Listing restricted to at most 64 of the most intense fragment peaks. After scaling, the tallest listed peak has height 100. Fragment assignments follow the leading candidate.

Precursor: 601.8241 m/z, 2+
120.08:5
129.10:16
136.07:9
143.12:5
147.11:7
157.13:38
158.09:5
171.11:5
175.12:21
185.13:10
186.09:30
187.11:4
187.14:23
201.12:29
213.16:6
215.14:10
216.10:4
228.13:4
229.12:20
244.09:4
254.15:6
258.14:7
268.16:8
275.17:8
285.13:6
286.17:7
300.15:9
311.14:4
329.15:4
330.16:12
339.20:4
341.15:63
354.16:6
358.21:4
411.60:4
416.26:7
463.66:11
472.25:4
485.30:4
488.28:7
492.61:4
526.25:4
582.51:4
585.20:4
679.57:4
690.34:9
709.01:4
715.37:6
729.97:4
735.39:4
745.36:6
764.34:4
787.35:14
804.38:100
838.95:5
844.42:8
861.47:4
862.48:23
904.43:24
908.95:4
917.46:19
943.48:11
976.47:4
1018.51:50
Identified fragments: 157.13: a2, 158.09: y1-NH3, 175.12: y1, 185.13: b2, 268.16: b3-H2O, 286.17: b3, 488.28: y4, 690.34: y6, 787.35: y7-NH3, 804.38: y7, 917.46: y8, 1018.51: y9
Top candidate: AITINSDEIAR
Est. probability: 0.99
Modifications: none; Monoisotopic mass: 1201.6303 Da; Bond coverage: 6 of 10; Order taken from the database: A1-I2, S6-D7, E8-A10

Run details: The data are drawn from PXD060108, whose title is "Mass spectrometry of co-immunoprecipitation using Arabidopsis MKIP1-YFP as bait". The sample derives from Arabidopsis thaliana. Sample details: strain: Col-0; extract: anti-YFP co-immunoprecipitate. Protease used: trypsin. Data were collected on Q Exactive. Fragments with a clear isotope pattern were recalculated as singly charged ions.